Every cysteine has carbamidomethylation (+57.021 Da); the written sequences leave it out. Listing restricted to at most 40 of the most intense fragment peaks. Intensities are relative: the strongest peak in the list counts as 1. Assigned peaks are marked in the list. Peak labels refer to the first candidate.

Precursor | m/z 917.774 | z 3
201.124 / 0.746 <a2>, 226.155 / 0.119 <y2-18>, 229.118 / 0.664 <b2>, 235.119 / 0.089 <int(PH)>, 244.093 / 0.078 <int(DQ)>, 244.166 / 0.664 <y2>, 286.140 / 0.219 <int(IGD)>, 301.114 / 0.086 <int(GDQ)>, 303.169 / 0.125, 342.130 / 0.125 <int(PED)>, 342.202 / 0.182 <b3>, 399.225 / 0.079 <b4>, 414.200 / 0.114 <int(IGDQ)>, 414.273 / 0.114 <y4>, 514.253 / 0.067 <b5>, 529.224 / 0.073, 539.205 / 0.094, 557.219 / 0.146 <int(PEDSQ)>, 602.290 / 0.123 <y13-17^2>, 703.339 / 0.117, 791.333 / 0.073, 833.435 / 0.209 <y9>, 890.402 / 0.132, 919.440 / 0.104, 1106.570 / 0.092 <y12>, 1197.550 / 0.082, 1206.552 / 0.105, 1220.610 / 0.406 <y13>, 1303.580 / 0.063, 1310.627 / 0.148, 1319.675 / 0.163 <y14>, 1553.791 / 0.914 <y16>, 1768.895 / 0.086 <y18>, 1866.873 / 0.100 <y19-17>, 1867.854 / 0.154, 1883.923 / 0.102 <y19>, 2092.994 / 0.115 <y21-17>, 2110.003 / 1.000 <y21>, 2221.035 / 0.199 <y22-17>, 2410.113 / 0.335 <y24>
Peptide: DLIGDQPEDSQPHVNSSVSSSSAGLPK, very high, 99%
Mods: none
Explained intensity: 85%
Backbone bonds with an ion: 14 of 26

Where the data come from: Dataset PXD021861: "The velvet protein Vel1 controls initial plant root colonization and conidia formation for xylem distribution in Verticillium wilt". The sample derives from Verticillium dahliae JR2. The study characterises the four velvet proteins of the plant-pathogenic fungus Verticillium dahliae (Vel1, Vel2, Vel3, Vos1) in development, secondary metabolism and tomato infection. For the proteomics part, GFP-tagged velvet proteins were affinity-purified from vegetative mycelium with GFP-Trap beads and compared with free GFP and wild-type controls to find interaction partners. The digestion used trypsin. These spectra were measured on Q Exactive HF. Fragment m/z values are singly charged equivalents where a charge could be assigned, and as recorded otherwise.